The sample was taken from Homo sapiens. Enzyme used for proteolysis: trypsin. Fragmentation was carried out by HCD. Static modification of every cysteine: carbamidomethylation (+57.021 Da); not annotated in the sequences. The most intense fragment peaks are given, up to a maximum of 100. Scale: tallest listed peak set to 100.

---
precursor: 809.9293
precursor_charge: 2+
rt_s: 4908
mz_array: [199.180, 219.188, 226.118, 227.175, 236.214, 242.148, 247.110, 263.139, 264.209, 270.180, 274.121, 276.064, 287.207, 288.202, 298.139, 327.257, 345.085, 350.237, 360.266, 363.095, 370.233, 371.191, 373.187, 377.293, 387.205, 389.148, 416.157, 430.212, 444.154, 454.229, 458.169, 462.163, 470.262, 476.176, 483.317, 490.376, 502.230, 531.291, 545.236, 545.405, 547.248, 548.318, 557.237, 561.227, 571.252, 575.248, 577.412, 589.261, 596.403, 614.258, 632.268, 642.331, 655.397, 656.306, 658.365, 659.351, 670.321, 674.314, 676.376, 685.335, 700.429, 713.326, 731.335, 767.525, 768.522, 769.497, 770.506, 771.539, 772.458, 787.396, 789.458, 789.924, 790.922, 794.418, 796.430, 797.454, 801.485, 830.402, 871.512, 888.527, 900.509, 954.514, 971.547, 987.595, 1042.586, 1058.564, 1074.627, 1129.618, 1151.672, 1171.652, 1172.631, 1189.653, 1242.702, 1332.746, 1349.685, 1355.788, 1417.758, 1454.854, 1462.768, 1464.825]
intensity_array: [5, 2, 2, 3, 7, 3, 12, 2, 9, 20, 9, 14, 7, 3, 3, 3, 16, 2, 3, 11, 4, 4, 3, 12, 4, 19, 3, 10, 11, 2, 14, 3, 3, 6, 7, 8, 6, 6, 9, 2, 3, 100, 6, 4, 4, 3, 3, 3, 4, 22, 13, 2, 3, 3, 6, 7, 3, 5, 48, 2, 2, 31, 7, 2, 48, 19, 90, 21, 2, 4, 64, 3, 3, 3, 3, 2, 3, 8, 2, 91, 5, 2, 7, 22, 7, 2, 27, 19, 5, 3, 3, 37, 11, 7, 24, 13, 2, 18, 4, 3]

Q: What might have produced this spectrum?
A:
- [Carbamyl]-LLCDSVVLQPYLR	99%

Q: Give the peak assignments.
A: y4 (548.318); y7 (888.527); y6 (789.458); y5 (676.376); y10 (1189.653); b6-H2O (713.326); y9 (1074.627); y11 (1349.685); b5-H2O (614.258); y8 (987.595); b2 (270.180); internal LCD (389.148); internal CDS-H2O (345.085); internal CD (276.064); b5 (632.268); internal CDS (363.095); b3 (430.212); b4 (545.236); internal LC (274.121); b7 (830.402); b6 (731.335); y5-NH3 (659.351); y4-NH3 (531.291); internal LCDS (476.176); y12 (1462.768); y2 (288.202); y10-NH3 (1172.631); internal CDSV (462.163); y10-H2O (1171.652); internal LQ (242.148); internal QP (226.118)

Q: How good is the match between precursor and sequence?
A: The error is -6.7 ppm relative to the theoretical m/z of 809.9347.

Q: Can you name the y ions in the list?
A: y2, y4, y5, y6, y7, y8, y9, y10, y11 and y12.

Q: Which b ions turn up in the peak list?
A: b2, b3, b4, b5, b6 and b7.